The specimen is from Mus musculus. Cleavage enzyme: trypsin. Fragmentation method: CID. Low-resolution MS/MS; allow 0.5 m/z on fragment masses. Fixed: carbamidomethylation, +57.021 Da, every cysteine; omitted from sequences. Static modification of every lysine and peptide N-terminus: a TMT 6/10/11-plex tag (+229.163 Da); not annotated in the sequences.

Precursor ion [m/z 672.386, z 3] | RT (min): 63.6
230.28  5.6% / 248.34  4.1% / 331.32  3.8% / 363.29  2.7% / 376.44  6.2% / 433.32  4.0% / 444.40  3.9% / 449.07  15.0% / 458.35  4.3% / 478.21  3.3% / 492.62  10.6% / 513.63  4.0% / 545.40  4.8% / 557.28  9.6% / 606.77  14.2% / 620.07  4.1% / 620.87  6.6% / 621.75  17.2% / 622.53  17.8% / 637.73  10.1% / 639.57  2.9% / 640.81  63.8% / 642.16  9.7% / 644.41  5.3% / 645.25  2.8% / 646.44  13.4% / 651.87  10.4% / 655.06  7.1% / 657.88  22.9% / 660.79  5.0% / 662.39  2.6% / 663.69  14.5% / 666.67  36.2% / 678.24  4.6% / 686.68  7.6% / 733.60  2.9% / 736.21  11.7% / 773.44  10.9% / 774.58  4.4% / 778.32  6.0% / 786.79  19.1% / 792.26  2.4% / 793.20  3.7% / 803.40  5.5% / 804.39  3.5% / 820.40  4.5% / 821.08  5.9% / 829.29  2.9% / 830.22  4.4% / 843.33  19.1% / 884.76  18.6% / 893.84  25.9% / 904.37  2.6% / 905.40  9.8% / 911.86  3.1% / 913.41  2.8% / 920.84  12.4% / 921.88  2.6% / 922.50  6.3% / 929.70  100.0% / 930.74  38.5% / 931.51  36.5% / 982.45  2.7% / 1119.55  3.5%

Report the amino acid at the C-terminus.
It is lysine (K).

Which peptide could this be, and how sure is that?
1) TLTVEGCEYKK, probability 0.99

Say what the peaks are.
376.44 (y1) | 733.60 (y2) | 449.07 (y3++) | 621.75 (y6++) | 736.21 (y8++) | 786.79 (y9++) | 843.33 (y10++) | 331.32 (b1) | 444.40 (b2) | 545.40 (b3) | 644.41 (b4) | 773.44 (b5) | 1119.55 (b8) | 642.16 (b9++) | 820.40 (b10++) | 666.67 (prec-H2O+++) | 645.25 (b4 iso1) | 774.58 (b5 iso1)

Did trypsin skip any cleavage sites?
Missed cleavage count: 1; located after K10.

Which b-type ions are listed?
b1, b2, b3, b4, b5, b8, b9 and b10.

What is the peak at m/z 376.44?
At m/z 376.44: y1, corresponding to the last residue (K), charge 1+.